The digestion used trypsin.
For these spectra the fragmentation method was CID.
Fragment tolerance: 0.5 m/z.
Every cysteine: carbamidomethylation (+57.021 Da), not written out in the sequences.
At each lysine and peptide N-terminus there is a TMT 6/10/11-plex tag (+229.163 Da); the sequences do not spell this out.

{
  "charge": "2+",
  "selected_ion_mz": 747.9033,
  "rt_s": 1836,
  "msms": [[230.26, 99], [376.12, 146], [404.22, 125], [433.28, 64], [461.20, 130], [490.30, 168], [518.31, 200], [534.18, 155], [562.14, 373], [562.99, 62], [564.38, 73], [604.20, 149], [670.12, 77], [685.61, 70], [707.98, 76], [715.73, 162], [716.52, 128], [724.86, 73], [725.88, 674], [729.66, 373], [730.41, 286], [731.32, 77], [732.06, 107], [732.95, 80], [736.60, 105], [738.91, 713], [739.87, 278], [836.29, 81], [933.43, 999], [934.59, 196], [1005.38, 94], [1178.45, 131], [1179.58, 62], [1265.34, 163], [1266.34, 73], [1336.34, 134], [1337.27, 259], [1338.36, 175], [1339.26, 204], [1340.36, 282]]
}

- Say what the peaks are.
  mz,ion
376.12,y1 or a2
404.22,b2
461.20,b3
490.30,y3
534.18,a4
562.14,b4
562.99,b4+i
604.20,y4
738.91,precursor-H2O²⁺
836.29,y6
933.43,y7
934.59,y7+i
1005.38,b8
1178.45,y10
1179.58,y10+i

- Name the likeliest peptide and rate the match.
  1. SSGTPTMNGGK - high

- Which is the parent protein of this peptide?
  Fibroblast growth factor 12 (FGF12, P61328, Homo sapiens), residues 226 to 236; the same sequence is also encoded elsewhere (other genes: 1).

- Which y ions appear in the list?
  y3, y4, y6, y7 and y10.